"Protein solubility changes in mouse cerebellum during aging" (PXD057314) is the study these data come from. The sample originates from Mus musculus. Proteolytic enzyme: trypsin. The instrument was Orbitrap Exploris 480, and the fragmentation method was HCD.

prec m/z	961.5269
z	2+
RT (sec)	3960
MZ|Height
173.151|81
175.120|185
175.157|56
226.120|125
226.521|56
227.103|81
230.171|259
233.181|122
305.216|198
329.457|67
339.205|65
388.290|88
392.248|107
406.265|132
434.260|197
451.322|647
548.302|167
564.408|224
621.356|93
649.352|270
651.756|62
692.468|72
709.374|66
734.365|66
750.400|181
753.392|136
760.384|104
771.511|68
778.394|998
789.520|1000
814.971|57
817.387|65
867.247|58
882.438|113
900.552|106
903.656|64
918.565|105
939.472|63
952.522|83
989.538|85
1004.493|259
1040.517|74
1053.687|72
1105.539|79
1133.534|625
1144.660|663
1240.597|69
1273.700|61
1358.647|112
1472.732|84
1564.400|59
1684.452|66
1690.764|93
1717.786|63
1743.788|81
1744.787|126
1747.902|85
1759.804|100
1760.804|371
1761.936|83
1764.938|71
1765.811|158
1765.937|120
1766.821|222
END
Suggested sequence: (tmtpro)-ENTEPEEPQLK(tmtpro) (99%)
Modified residues: a TMTpro tag on the N-terminus and a TMTpro tag on K11 | Chemical formula: C71[13C]14H138N16[15N]4O29 | Theoretical neutral mass: 1921.0290 Da | Measured neutral mass: 1921.039 Da | Stretches of unproven order: P5-E6
Assigned peaks: 226.12 int(PQ); 227.10 int(EP); 305.22 intact tag; 339.21 int(PQL); 406.27 a1; 434.26 b1; 451.32 y1; 548.30 b2; 564.41 y2; 621.36 a3; 649.35 b3; 692.47 y3; 750.40 a4; 760.38 b4-H2O; 771.51 y4-H2O; 778.39 b4; 789.52 y4; 900.55 y5-H2O; 918.57 y5; 952.52 prec-H2O²⁺; 1004.49 b6; 1105.54 a7; 1133.53 b7; 1144.66 y7; 1273.70 y8; 1358.65 b9